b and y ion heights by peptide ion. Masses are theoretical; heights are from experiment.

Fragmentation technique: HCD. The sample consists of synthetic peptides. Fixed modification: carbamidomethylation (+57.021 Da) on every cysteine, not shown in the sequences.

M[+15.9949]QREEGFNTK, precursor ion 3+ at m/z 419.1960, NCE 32
147.113,100 (y1);
248.160,62 (y2);
255.140,8 (y4(2+));
276.101,9 (b2);
362.203,56 (y3);
490.743,40 (y8(2+));
509.272,31 (y4);
554.773,28 (y9(2+));
566.293,72 (y5)

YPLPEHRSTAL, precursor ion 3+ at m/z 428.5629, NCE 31
132.102,20 (y1);
203.139,5 (y2);
261.123,10 (b2);
342.693,6 (y6(2+));
374.207,8 (b3);
447.235,3 (b7(2+));
455.741,72 (y8(2+));
512.283,11 (y9(2+));
541.275,3 (b9(2+));
547.320,6 (y5);
560.809,3 (y10(2+));
684.379,34 (y6);
813.421,17 (y7);
893.463,6 (b7);
910.474,100 (y8)

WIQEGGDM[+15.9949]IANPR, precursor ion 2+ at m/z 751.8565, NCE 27
175.119,1 (y1);
272.172,100 (y2);
300.171,25 (b2);
386.215,21 (y3);
428.229,18 (b3);
457.252,17 (y4);
473.724,2 (y9(2+));
538.245,1 (y10(2+));
557.272,8 (b4);
602.275,33 (y11(2+));
614.293,2 (b5);
658.817,6 (y12(2+));
671.315,1 (b6);
717.371,7 (y6);
786.342,1 (b7);
832.398,5 (y7);
889.420,12 (y8);
933.377,2 (b8);
946.441,43 (y9);
1046.461,4 (b9);
1075.484,35 (y10);
1117.498,3 (b10);
1203.542,37 (y11);
1231.541,4 (b11);
1316.626,3 (y12)

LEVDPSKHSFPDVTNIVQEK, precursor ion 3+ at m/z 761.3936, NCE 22
147.113,18 (y1);
243.134,71 (b2);
457.229,23 (b4);
570.788,78 (b10(2+));
571.806,100 (y10(2+));
676.828,26 (b12(2+));
726.362,29 (b13(2+));
730.409,11 (y6);
913.476,67 (y16(2+));
930.525,12 (y8);
970.989,45 (y17(2+));
1020.523,49 (y18(2+));
1140.568,30 (b10);
1142.605,60 (y10)

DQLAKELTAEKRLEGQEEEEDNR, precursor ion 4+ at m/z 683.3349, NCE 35
175.119,15 (y1);
244.093,88 (b2);
267.119,1 (y4(2+));
289.162,100 (y2);
331.641,1 (y5(2+));
343.179,1 (b6(2+));
357.177,22 (b3);
404.189,20 (y3);
428.214,7 (b4);
450.245,1 (b8(2+));
461.925,1 (b12(3+));
485.764,1 (b9(2+));
533.231,28 (y4);
542.633,1 (b14(3+));
556.309,2 (b5);
561.641,1 (b15(3+));
604.327,2 (b16(3+));
644.968,1 (y16(3+));
647.341,3 (b17(3+));
662.274,34 (y5);
682.663,1 (y17(3+));
685.352,9 (b6);
690.355,2 (b18(3+));
692.383,2 (b12(2+));
725.677,1 (y18(3+));
752.337,2 (y12(2+));
768.375,5 (y19(3+));
791.317,17 (y6);
792.054,5 (y20(3+));
798.436,4 (b7);
813.446,3 (b14(2+));
816.385,8 (y13(2+));
829.749,4 (y21(3+));
841.957,2 (b15(2+));
880.906,4 (y14(2+));
905.987,4 (b16(2+));
916.424,8 (y15(2+));
920.359,7 (y7);
966.948,10 (y16(2+));
970.508,4 (b17(2+));
970.520,4 (b9);
1023.490,6 (y17(2+));
1035.029,2 (b18(2+));
1088.012,7 (y18(2+));
1099.550,1 (b19(2+));
1099.563,1 (b10);
1105.439,1 (y9);
1152.059,1 (y19(2+))

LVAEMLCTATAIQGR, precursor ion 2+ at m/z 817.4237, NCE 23
175.119,4 (y1);
213.160,20 (b2);
232.140,27 (y2);
284.197,12 (b3);
360.199,45 (y3);
413.239,22 (b4);
473.283,26 (y4);
545.787,2 (y10(2+));
611.308,2 (y11(2+));
645.368,33 (y6);
657.364,27 (b6);
675.829,5 (y12(2+));
711.347,13 (y13(2+));
716.405,30 (y7);
918.442,7 (b8);
977.483,100 (y9);
989.479,8 (b9);
1090.567,54 (y10);
1161.564,5 (b11);
1221.608,30 (y11);
1274.648,7 (b12);
1350.650,9 (y12);
1402.707,2 (b13);
1421.688,14 (y13)

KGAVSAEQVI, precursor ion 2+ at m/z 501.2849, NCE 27
132.102,25 (y1);
231.170,15 (y2);
257.161,1 (b3);
322.174,9 (b7(2+));
356.229,8 (b4);
359.229,1 (y3);
386.203,15 (b8(2+));
435.738,3 (b9(2+));
443.261,3 (b5);
514.298,12 (b6);
643.341,26 (b7);
771.400,100 (b8);
870.468,40 (b9)

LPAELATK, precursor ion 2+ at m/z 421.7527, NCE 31
147.113,5 (y1);
211.144,3 (b2);
248.160,5 (y2);
282.181,1 (b3);
316.684,1 (y6(2+));
319.198,5 (y3);
365.211,100 (y7(2+));
411.224,5 (b4);
432.282,6 (y4);
561.324,12 (y5);
595.345,1 (b6);
632.361,35 (y6);
729.414,30 (y7)

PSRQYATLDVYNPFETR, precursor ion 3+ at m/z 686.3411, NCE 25
175.119,1 (y1);
185.092,1 (b2);
276.167,5 (y2);
316.661,1 (b5(2+));
325.169,18 (y5(2+));
341.193,2 (b3);
352.180,4 (b6(2+));
382.190,9 (y6(2+));
402.704,10 (b7(2+));
405.209,2 (y3);
459.246,7 (b8(2+));
463.722,5 (y7(2+));
469.252,1 (b4);
513.256,2 (y8(2+));
516.759,100 (b9(2+));
566.293,50 (b10(2+));
570.770,2 (y9(2+));
632.315,3 (b5);
647.825,15 (b11(2+));
649.330,82 (y5);
677.836,1 (y11(2+));
703.352,8 (b6);
704.846,23 (b12(2+));
753.373,1 (b13(2+));
763.373,49 (y6);
804.400,10 (b7);
891.428,1 (b15(2+));
917.484,7 (b8);
926.437,53 (y7);
980.482,1 (y16(2+));
1025.505,11 (y8);
1032.511,21 (b9);
1131.579,17 (b10);
1140.532,18 (y9);
1253.616,2 (y10);
1294.643,4 (b11);
1354.664,1 (y11);
1408.686,4 (b12)

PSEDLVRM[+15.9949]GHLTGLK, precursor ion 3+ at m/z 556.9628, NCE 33
147.113,35 (y1);
185.092,18 (b2);
260.197,6 (y2);
314.135,4 (b3);
317.218,14 (y3);
399.211,2 (b7(2+));
418.266,15 (y4);
429.162,8 (b4);
514.787,3 (y9(2+));
531.350,6 (y5);
564.321,3 (y10(2+));
569.769,11 (b10(2+));
620.863,13 (y11(2+));
626.311,4 (b11(2+));
641.314,4 (b6);
676.835,3 (b12(2+));
678.377,16 (y12(2+));
705.346,12 (b13(2+));
725.430,3 (y7);
742.898,31 (y13(2+));
761.888,4 (b14(2+));
786.414,100 (y14(2+));
872.466,4 (y8)

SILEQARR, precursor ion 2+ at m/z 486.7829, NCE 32
175.119,85 (y1);
201.123,100 (b2);
265.662,52 (y4(2+));
314.207,24 (b3);
330.183,15 (y5(2+));
331.220,4 (y2);
386.725,76 (y6(2+));
402.257,9 (y3);
443.267,22 (y7(2+));
530.316,19 (y4);
659.358,29 (y5);
772.442,36 (y6);
798.447,46 (b7)